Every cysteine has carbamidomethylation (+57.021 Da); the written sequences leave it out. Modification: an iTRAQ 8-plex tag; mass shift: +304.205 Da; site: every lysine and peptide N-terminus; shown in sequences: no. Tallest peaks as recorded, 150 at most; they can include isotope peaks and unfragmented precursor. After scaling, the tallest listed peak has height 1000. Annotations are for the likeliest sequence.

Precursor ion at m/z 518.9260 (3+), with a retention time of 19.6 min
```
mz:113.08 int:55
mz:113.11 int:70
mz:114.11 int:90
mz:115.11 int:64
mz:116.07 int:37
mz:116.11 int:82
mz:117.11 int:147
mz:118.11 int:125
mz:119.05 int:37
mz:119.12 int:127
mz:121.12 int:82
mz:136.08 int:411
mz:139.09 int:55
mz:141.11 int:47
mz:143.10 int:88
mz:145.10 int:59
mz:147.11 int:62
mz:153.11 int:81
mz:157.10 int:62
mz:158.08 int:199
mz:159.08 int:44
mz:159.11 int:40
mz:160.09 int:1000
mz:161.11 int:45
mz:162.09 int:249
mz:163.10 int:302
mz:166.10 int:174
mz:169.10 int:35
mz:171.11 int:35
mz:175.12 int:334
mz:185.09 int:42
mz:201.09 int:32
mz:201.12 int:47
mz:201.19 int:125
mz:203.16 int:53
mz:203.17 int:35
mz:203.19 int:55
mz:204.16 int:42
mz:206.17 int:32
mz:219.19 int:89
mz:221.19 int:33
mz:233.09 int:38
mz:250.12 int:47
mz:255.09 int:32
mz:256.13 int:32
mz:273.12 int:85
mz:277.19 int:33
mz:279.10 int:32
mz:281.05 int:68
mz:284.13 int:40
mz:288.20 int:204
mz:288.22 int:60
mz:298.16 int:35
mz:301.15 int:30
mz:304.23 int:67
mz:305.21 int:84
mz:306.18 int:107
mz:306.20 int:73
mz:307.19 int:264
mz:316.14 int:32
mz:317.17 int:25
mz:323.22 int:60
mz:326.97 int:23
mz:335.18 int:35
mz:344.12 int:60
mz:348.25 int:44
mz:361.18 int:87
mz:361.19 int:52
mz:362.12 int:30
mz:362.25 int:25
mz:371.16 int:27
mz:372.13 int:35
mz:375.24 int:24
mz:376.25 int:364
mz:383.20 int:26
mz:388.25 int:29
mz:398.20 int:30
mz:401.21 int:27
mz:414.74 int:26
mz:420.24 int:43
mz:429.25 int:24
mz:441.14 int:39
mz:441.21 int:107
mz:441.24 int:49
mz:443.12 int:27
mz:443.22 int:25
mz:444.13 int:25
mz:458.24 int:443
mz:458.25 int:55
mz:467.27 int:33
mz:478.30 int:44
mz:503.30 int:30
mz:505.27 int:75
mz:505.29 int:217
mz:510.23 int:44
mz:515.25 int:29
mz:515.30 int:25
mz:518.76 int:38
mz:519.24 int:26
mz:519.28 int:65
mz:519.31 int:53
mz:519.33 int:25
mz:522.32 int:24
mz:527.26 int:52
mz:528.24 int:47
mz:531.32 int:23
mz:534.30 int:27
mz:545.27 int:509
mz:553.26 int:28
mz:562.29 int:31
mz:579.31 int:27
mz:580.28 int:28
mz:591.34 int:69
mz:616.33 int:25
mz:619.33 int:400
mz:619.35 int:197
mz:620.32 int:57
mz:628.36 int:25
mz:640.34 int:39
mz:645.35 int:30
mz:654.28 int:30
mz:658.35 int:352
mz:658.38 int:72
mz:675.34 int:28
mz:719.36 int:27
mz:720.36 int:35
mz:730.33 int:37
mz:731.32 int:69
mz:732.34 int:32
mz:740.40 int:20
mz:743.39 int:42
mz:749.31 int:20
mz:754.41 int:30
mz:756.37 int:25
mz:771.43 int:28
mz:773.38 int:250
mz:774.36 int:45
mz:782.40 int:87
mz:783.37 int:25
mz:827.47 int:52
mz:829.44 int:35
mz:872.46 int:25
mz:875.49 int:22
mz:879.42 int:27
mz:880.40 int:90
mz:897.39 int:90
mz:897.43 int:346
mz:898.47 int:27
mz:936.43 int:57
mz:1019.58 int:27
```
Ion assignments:
175.12 → y(1) +R
361.18 → y(3) +AD
458.24 → y(4) +P
545.27 → y(5) +S
658.35 → y(6) +I
773.38 → y(7) +D
936.43 → y(8) +Y
376.25 → b(1) +A
505.29 → b(2) +E
619.33 → b(3) +N
782.40 → b(4) +Y
897.43 → b(5) +D
273.12 → y(2)-NH3
441.21 → y(4)-NH3
527.26 → y(5)-H2O
528.24 → y(5)-NH3
640.34 → y(6)-H2O
879.42 → b(5)-H2O
880.40 → b(5)-NH3
348.25 → a(1)
591.34 → a(3)
754.41 → a(4)
169.10 → int(PA)
371.16 → int(SPAD)
136.08 → imm(Y)
305.21 → whole tag
113.11 → tag reporter
114.11 → tag reporter
115.11 → tag reporter
116.11 → tag reporter
117.11 → tag reporter
118.11 → tag reporter
119.12 → tag reporter
121.12 → tag reporter
620.32 → b(3) isotope
Candidate peptides:
1. AENYDISPADR [99%]
Modifications: only the fixed ones
Precursor error: -4.3 ppm
Matched intensity: 44%
Bond coverage: 9 of 10
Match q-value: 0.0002
Protein: Ubiquitin-like modifier-activating enzyme 1 (Uba1, Q02053)
Residues: 870-880
Protein's organism: Mus musculus
Order not shown by the fragments: A9-D10

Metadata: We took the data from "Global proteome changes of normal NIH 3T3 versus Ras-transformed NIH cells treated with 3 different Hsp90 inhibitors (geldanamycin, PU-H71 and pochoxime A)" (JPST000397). Sample species: Mus musculus. Sample conditions: material: cultured fibroblast cells; time: 24 h treatment; medium: DMEM with 10% fetal bovine serum; mixed in run: normal NIH-3T3 and Ras-transformed NIH-3T3 cells treated with vehicle (DMSO), geldanamycin, PU-H71 or pochoxime A. Proteolysis: trypsin. Acquired on TripleTOF 5600.